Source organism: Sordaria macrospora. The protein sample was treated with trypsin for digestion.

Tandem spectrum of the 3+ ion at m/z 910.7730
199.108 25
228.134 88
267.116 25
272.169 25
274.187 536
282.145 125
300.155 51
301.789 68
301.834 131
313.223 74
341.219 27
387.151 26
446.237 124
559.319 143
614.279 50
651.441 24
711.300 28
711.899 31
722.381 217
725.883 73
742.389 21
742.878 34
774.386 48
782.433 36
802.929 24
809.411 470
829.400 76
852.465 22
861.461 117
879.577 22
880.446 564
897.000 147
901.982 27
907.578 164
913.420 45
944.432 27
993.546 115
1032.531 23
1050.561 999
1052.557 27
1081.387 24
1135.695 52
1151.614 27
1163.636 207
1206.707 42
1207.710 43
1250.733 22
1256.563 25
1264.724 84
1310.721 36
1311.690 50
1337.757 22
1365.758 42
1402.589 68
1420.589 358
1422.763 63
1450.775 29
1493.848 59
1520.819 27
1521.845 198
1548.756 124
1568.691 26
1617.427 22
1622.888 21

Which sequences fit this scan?
1. GIGLSDSAQDNTNM[Oxidation]FLGLASYIGDVR (confidence 99%)

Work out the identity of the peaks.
{"228.134": "b3", "274.187": "y2", "313.223": "a4", "341.219": "b4", "446.237": "y4", "559.319": "y5", "722.381": "y6", "809.411": "y7", "829.400": "b9", "880.446": "y8", "944.432": "b10", "993.546": "y9", "1032.531": "y10-H2O", "1050.561": "y10", "1163.636": "y11", "1256.563": "b13-NH3", "1310.721": "y12", "1402.589": "b14-H2O", "1420.589": "b14"}

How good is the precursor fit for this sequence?
theoretical_mz=910.7728; error=+0.2 ppm.

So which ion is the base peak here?
Ion: y10. m/z: 1050.561. Corresponds to the last 10 residues (GLASYIGDVR), charge 1+.

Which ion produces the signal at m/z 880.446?
m/z 880.446 is identified as y8, representing the last 8 residues (ASYIGDVR), charge 1+.